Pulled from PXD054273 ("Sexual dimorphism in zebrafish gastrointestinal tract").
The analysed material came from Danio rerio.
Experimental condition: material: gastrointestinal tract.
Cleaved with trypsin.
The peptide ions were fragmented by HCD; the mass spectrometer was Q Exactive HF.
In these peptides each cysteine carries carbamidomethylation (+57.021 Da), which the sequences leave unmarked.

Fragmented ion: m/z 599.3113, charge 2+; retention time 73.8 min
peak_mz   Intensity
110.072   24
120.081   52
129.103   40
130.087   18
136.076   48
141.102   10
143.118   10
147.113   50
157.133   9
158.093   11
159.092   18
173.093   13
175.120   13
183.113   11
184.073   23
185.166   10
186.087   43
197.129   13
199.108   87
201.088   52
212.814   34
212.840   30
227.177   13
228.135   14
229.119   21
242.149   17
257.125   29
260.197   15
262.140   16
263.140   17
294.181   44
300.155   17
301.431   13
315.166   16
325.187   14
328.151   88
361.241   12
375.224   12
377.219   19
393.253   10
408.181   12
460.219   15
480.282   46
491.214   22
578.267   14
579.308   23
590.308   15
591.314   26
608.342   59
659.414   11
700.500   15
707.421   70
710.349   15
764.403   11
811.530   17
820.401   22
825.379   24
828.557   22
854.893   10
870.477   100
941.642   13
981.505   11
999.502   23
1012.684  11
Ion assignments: [(147.11, "y1"), (294.18, "y2"), (393.25, "y3"), (480.28, "y4"), (608.34, "y5"), (707.42, "y6"), (870.48, "y7"), (199.11, "b2"), (328.15, "b3"), (491.21, "b4"), (129.10, "y1-H2O"), (130.09, "y1-NH3"), (591.31, "y5-NH3"), (981.51, "y8-H2O"), (300.16, "a3"), (590.31, "precursor-H2O^2+"), (173.09, "int(AE-CO)"), (201.09, "int(AE)"), (228.14, "int(VQ)"), (263.14, "int(YV)"), (315.17, "int(VQS)"), (120.08, "imm(F)"), (136.08, "imm(Y)")]
Potential peptides:
- [+27.9949]-VAEYVQSVFK (highly likely, 90%)
Chemical formula: C56H84N12O17
Theoretical neutral mass: 1196.6077 Da
Share of listed intensity explained: 57%
Cleavages seen: 8 of 9